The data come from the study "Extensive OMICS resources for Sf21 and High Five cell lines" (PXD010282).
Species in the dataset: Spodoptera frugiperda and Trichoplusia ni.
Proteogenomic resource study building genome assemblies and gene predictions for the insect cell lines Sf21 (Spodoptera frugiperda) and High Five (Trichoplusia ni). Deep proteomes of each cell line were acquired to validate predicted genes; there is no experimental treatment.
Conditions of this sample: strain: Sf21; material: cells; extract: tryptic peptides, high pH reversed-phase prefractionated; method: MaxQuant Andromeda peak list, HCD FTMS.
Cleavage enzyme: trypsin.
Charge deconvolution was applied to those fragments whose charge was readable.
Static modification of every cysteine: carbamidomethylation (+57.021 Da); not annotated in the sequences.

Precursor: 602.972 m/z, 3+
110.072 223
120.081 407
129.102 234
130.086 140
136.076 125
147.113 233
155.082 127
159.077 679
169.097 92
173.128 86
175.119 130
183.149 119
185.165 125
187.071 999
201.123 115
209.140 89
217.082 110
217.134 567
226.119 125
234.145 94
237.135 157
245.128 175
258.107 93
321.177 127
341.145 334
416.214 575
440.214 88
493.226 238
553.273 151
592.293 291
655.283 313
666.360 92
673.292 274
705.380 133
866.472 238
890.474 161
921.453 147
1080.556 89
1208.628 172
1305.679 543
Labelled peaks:
- 187.071: b2+
- 159.077: a2+
- 416.214: y4+
- 217.134: int PF-CO
- 1305.679: y13+
- 120.081: imm F
- 341.145: int PGAD
- 866.472: y8+
- 129.102: y1-H2O+
- 147.113: y1+
- 110.072: imm H
- 245.128: int PF
- 1208.628: y12+
- 553.273: y5+
- 130.086: y1-NH3+
- 155.082: int PG
- 226.119: int PGA
- 201.123: int SL
- 258.107: b3+
- 666.360: y6+
- 169.097: int AP
- 440.214: int PGADV
- 173.128: int SL-CO
What it could be:
* DAAPFPGADVSLLHPGDK - almost certain, 99%
Chemical formula: C81H123N21O26 | Calculated monoisotopic mass: 1805.8948 Da | Intensity explained: 70% | Measured neutral mass: 1805.894 Da